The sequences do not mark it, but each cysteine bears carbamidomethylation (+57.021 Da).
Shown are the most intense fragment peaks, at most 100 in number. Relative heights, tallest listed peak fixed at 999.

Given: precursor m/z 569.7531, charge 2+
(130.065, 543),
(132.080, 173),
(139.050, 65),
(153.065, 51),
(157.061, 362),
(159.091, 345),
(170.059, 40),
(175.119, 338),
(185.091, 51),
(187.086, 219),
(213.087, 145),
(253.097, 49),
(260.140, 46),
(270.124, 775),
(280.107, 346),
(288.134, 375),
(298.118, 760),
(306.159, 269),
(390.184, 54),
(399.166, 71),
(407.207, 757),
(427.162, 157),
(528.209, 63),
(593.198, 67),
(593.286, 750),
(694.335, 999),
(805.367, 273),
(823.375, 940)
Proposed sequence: EWETWTMR, 0.99
Backbone bonds with an ion: 6 of 7
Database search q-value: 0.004
Order not shown by the fragments: E1-W2
Fragment ions:
| m/z | ion |
|---|---|
| 159.091 | imm(W) |
| 175.119 | y1 |
| 288.134 | a2 |
| 298.118 | b2-H2O |
| 306.159 | y2 |
| 390.184 | y3-NH3 |
| 407.207 | y3 |
| 427.162 | b3-H2O |
| 528.209 | b4-H2O |
| 593.286 | y4 |
| 694.335 | y5 |
| 805.367 | y6-H2O |
| 823.375 | y6 |

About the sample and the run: The sample: organism: Medusavirus; material: purified virus particles; extract: whole virion proteins, tryptic digest; genome: AP018495. Proteolysis: trypsin. The instrument in this experiment was Q Exactive Plus.